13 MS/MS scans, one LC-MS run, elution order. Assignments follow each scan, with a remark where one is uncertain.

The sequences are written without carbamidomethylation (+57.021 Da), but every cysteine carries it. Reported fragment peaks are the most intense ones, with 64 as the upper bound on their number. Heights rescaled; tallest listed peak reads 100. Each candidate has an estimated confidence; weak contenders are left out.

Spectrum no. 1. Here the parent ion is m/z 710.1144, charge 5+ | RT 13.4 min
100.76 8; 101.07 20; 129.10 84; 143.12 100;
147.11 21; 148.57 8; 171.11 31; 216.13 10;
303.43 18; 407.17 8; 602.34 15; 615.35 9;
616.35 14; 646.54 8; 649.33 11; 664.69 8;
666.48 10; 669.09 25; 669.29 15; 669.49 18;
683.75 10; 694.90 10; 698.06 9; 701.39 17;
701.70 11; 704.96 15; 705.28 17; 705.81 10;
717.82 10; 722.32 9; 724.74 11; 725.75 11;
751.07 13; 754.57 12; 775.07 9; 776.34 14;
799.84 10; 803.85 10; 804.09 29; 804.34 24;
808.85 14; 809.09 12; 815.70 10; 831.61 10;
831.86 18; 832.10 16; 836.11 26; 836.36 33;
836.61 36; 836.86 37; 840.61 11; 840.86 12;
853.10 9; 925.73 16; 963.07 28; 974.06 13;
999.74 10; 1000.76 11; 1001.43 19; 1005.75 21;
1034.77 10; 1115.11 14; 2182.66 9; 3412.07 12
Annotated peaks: -
Best candidate: unidentified
Neutral mass: 3545.536 Da

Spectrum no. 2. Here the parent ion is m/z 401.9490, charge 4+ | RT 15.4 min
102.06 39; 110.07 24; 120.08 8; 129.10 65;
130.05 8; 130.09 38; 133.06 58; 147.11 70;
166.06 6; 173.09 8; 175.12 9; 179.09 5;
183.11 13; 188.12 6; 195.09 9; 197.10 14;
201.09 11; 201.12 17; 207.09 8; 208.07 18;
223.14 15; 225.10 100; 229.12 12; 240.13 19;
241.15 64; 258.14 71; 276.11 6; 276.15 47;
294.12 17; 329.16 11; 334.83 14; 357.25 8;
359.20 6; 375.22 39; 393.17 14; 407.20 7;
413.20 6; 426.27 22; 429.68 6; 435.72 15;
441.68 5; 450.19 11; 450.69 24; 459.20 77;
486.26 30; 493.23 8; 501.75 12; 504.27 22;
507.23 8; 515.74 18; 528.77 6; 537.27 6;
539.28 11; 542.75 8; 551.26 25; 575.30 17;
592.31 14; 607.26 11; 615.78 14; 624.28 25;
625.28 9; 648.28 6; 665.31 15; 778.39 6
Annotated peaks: {"imm. E": 102.06, "a2": 129.10, "y1-NH3": 130.09, "y1": 147.11, "y3^2": 188.12, "y2-H2O": 258.14, "y2": 276.15, "y3": 375.22, "b12-NH3^2": 607.26, "b12^2": 615.78, "b13^2": 665.31}
Best candidate: GVNTGGREPNTM(ox)VEK
Probability correct: 40%
Neutral mass: 1603.767 Da

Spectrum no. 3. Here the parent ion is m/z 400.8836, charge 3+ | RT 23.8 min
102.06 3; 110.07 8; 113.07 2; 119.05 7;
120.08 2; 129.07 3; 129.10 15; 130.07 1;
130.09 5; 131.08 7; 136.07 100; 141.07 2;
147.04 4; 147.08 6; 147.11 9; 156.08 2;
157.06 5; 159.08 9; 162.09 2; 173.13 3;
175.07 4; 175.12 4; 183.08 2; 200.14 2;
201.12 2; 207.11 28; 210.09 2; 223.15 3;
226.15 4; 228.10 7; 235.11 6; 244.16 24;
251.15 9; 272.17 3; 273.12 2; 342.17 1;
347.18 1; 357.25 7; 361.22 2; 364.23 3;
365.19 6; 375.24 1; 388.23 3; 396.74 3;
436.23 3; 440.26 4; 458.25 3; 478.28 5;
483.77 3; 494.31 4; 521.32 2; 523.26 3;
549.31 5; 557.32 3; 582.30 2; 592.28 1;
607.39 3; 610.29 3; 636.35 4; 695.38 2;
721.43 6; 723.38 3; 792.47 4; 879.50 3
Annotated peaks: {"imm. H": 110.07, "y1-H2O": 129.10, "y1-NH3": 130.09, "internal AS-CO": 131.08, "imm. Y": 136.07, "internal AS-H2O": 141.07, "internal SS-CO": 147.08, "y1": 147.11, "internal SS-H2O": 157.06, "internal AS": 159.08, "internal SS": 175.07, "a2": 207.11, "internal LH-CO": 223.15, "y2-H2O": 226.15, "b2": 235.11, "y2": 244.16, "internal LH": 251.15, "internal SAN": 273.12, "y3": 357.25, "y6^2": 361.22, "internal LHL": 364.23, "internal NLH": 365.19, "y7-NH3^2": 388.23, "y7^2": 396.74, "internal ANLH": 436.23, "y8^2": 440.26, "internal NLHL": 478.28, "y9^2": 483.77, "y4": 494.31, "y5": 607.39, "y6": 721.43, "y7": 792.47, "y8": 879.50}
Best candidate: YASSANLHLPK
Probability correct: 99%
Matched intensity: 78%; Neutral mass: 1199.629 Da

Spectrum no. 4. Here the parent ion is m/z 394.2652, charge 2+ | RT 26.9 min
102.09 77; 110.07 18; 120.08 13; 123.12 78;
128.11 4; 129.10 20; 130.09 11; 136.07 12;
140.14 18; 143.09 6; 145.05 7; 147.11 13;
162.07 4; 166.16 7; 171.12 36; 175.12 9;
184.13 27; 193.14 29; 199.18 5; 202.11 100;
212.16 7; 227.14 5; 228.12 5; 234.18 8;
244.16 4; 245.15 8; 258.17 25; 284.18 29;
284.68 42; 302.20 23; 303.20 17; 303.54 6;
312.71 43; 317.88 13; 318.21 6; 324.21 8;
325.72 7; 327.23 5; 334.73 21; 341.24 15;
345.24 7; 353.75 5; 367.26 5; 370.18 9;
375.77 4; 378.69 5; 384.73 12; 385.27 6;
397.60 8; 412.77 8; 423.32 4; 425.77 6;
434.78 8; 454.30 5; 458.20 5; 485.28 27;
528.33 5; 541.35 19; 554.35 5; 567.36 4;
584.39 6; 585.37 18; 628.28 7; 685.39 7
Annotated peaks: -
Best candidate: no peptide assigned
Neutral mass: 786.516 Da

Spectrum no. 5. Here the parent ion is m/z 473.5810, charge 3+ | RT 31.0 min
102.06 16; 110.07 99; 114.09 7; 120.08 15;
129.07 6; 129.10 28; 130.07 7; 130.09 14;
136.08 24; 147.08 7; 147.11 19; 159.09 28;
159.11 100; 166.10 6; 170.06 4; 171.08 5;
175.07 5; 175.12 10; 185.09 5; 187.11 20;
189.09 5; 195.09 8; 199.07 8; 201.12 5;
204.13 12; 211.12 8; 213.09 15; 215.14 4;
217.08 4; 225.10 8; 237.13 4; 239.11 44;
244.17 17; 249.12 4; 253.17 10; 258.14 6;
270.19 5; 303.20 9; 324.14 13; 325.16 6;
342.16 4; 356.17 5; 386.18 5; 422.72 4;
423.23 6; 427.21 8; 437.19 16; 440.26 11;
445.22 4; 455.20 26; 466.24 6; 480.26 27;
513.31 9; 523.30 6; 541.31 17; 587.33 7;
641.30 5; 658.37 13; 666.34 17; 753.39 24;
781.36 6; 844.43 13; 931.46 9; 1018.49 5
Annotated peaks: {"y1": 175.12, "b2": 201.12, "y8^2": 422.72, "y9^2": 466.24, "y8": 844.43, "y9": 931.46, "y10": 1018.49}
Best candidate: LSSLSSLGDSAPER
Probability correct: 60%
Neutral mass: 1417.721 Da

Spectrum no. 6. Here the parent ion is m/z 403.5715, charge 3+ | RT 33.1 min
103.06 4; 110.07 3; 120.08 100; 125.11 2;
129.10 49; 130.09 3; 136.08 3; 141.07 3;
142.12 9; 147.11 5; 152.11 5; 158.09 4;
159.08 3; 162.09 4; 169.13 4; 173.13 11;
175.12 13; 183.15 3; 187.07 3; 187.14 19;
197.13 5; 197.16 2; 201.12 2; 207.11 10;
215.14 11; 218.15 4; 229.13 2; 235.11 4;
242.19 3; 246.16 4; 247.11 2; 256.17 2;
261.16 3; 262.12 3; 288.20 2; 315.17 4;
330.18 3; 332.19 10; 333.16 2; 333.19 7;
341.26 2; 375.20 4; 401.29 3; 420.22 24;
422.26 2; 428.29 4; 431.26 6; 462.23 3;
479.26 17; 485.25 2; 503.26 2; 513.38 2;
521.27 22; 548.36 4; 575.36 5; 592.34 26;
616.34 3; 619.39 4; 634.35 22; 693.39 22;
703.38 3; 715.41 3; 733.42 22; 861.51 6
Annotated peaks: -
Best candidate: unassigned
Neutral mass: 1207.693 Da

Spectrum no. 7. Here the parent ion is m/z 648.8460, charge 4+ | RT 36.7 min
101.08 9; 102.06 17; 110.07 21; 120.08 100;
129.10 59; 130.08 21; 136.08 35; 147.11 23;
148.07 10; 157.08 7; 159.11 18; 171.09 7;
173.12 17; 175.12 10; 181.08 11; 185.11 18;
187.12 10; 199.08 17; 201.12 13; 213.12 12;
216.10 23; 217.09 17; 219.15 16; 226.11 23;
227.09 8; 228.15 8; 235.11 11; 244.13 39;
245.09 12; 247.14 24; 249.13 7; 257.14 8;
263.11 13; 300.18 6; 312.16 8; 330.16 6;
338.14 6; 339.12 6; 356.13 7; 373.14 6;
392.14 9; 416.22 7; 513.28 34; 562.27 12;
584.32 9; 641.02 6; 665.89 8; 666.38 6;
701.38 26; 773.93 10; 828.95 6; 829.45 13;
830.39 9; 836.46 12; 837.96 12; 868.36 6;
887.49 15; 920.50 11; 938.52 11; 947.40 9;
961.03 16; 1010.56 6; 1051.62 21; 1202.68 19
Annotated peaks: {"imm. E": 102.06, "imm. F": 120.08, "imm. Y": 136.08, "y1": 147.11, "a2": 216.10, "b3": 373.14, "y16^3": 641.02, "y11^2": 665.89, "y6": 701.38, "y13^2": 773.93, "y14-H2O^2": 828.95, "y14-NH3^2": 829.45, "y14^2": 837.96, "y15^2": 887.49, "y16^2": 961.03, "y17^2": 1010.56, "y10": 1202.68}
Best candidate: NEESLVFVQTDKPIYKPEQTVK
Probability correct: 90%
Matched intensity: 35%; Neutral mass: 2591.355 Da

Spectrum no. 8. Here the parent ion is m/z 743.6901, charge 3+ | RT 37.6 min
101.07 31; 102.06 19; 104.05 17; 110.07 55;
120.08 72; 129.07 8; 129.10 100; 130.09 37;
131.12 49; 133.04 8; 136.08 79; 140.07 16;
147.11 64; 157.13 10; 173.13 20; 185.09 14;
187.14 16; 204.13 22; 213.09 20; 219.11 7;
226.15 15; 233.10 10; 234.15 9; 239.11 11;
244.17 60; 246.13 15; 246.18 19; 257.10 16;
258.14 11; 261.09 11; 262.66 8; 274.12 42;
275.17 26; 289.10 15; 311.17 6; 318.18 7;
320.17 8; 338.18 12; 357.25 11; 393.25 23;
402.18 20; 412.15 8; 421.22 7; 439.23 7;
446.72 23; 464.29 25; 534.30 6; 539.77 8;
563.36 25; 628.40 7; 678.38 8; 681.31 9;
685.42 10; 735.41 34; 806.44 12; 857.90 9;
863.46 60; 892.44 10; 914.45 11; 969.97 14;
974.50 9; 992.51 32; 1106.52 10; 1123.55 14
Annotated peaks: {"imm. Q": 101.07, "imm. E": 102.06, "imm. F": 120.08, "y1-H2O": 129.10, "y1-NH3": 130.09, "imm. Y": 136.08, "y1": 147.11, "b2-H2O": 213.09, "y2": 246.18, "internal VTG": 258.14, "internal GIF": 318.18, "y3": 393.25, "y5": 563.36, "y7": 806.44, "y8": 863.46}
Best candidate: TEVEAGASGYSVTGGGDQGIFVK
Probability correct: 90%
Matched intensity: 42%; Neutral mass: 2228.048 Da

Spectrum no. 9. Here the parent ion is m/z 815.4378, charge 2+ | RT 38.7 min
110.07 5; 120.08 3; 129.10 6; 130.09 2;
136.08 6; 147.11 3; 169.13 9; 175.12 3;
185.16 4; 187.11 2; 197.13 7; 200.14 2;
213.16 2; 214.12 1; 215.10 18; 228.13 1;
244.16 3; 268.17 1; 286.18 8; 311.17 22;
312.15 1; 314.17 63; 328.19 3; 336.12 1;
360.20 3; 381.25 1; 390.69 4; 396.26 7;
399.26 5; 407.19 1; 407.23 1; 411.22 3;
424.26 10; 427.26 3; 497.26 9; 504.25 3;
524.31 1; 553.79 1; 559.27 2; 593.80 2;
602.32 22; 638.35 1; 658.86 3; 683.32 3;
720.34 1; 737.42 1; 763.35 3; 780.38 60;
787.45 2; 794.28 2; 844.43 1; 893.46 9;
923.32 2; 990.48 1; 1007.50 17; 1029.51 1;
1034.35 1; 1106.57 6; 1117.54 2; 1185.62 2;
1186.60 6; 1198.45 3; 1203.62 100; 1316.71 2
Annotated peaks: {"imm. H": 110.07, "internal PV-CO": 169.13, "y1": 175.12, "internal VI-CO": 185.16, "a2": 187.11, "internal PV": 197.13, "internal NL-CO": 200.14, "internal VI": 213.16, "internal VN": 214.12, "b2": 215.10, "internal NL": 228.13, "internal LPG": 268.17, "a3": 286.18, "internal PVN": 311.17, "b3": 314.17, "internal DVI": 328.19, "y3": 360.20, "y7^2": 390.69, "a4": 399.26, "internal IPVN": 424.26, "b4": 427.26, "y4": 497.26, "y9^2": 504.25, "b5": 524.31, "y10^2": 553.79, "y11-NH3^2": 593.80, "y11^2": 602.32, "y12^2": 658.86, "y6": 683.32, "b7": 737.42, "y7-NH3": 763.35, "y7": 780.38, "y8": 893.46, "y9-NH3": 990.48, "y9": 1007.50, "y10": 1106.57, "y11-H2O": 1185.62, "y11-NH3": 1186.60, "y11": 1203.62, "y12": 1316.71}
Best candidate: VDVIPVNLPGEHGQR
Probability correct: 99%
Matched intensity: 88%; Neutral mass: 1628.861 Da

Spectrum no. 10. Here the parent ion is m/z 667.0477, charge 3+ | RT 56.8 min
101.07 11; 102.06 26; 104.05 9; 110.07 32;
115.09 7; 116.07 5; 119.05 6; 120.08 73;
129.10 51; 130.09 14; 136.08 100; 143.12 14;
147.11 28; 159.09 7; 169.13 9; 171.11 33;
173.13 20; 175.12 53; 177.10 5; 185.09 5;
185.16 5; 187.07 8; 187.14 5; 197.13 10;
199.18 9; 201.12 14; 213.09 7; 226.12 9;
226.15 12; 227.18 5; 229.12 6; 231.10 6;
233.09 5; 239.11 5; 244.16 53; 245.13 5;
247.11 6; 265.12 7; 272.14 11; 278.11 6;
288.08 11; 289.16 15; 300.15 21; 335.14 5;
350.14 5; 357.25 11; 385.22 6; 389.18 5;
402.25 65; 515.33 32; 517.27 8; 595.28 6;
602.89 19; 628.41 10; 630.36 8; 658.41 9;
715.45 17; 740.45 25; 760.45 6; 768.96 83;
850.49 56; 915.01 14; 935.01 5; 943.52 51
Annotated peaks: -
Best candidate: not identified
Neutral mass: 1998.121 Da

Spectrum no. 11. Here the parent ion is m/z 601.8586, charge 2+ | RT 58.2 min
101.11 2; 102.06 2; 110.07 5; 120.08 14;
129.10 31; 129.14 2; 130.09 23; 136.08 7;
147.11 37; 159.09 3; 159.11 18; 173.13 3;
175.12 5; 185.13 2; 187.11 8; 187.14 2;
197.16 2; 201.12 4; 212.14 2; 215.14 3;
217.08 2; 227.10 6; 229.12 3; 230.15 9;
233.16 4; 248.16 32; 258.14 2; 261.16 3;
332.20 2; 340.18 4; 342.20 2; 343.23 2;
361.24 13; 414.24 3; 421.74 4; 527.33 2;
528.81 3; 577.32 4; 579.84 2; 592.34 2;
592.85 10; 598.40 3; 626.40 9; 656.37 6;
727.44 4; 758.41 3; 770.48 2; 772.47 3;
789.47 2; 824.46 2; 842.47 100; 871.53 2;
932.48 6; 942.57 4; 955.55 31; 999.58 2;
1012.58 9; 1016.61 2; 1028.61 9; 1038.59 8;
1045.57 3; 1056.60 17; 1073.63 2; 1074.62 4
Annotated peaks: {"imm. K": 101.11, "imm. E": 102.06, "y1-H2O": 129.10, "y1-NH3": 130.09, "y1": 147.11, "a2": 173.13, "b2": 201.12, "a3": 230.15, "b3": 258.14, "b4": 414.24, "b5": 527.33, "b10^2": 528.81, "precursor-H2O^2": 592.85, "b7": 727.44, "y7": 789.47, "a10": 1028.61, "b10-H2O": 1038.59, "b10": 1056.60}
Best candidate: ISGRILSTVEK
Probability correct: 98%
Matched intensity: 33%; Neutral mass: 1201.703 Da

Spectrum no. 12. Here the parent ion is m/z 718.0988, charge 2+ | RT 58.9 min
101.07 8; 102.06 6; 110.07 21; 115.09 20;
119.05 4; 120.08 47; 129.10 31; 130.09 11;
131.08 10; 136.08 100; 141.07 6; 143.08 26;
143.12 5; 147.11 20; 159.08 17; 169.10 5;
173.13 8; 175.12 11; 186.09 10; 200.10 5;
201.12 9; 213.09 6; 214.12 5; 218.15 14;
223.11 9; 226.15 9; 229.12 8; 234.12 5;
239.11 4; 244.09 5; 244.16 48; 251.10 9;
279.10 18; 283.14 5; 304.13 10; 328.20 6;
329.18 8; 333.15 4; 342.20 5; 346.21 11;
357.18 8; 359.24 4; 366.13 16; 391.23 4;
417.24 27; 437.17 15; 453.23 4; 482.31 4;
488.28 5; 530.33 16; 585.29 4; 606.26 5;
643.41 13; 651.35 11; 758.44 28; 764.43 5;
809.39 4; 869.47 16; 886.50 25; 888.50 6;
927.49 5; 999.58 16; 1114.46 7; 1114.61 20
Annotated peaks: -
Best candidate: unidentified
Neutral mass: 1434.183 Da
A peptide near this m/z would explain some peaks: ASYDLQDLLAQAK/2 at m/z 718.37, with y1 147.11, b2 159.08, y2 218.15, y3 346.21, y4 417.24, b4 437.17, y5 530.33, y6 643.41, y7 758.44, y8 886.50, y9 999.58, y10 1114.61

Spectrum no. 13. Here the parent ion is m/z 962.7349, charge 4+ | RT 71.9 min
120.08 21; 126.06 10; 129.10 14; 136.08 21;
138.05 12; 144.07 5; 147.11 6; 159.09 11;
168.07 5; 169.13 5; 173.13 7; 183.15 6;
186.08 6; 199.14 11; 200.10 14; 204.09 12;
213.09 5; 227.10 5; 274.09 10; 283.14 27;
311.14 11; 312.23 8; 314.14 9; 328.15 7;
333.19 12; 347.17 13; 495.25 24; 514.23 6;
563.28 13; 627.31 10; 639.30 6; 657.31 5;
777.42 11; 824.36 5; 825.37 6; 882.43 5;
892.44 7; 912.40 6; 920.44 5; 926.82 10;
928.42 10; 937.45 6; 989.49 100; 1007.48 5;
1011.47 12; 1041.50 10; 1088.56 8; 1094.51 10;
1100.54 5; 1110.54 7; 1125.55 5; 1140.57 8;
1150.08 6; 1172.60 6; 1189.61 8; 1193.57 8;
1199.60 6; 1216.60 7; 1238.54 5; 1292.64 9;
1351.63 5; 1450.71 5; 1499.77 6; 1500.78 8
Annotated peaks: {"imm. F": 120.08, "y1-H2O": 129.10, "imm. Y": 136.08, "y1": 147.11, "imm. W": 159.09, "internal VV": 199.14, "internal PD": 213.09, "internal PE": 227.10, "a2": 283.14, "b2": 311.14, "internal LVV": 312.23, "internal PDT": 314.14, "internal PET": 328.15, "y2": 333.19, "y8^2": 495.25, "internal PETW": 514.23, "y4": 563.28, "internal PETWI": 627.31, "internal PDTITE": 657.31, "y6": 777.42, "b6": 824.36, "y7": 892.44, "b7": 937.45, "y8": 989.49, "y9": 1088.56, "y20^2": 1100.54, "y21^2": 1150.08, "y10": 1189.61, "y22^2": 1199.60, "b9": 1238.54, "b10": 1351.63, "b11": 1450.71, "y13-NH3": 1499.77, "y13-NH3 M+1": 1500.78}
Best candidate: YFPETWIWDLVVVSSSGVHEVEVTVPDTITEWK
Probability correct: 99%
Matched intensity: 64%; Neutral mass: 3846.910 Da

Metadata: Species in the dataset: Homo sapiens and Mycobacterium tuberculosis H37Rv. Proof-of-concept study testing whether pulmonary tuberculosis can be diagnosed from exhaled breath condensate (EBC) by detecting Mycobacterium tuberculosis lipids, lipoarabinomannan and proteins. Label-free proteomics compared individual EBCs from smear-positive adult TB patients and culture- or smear-positive children with healthy adults, healthy children and adults with bacterial pneumonia, and followed some children during anti-TB treatment. Recorded for this sample: material: exhaled breath condensate; extract: total protein, trypsin digest. Protein digestion was performed with trypsin. The measurements were made on Q Exactive HF-X.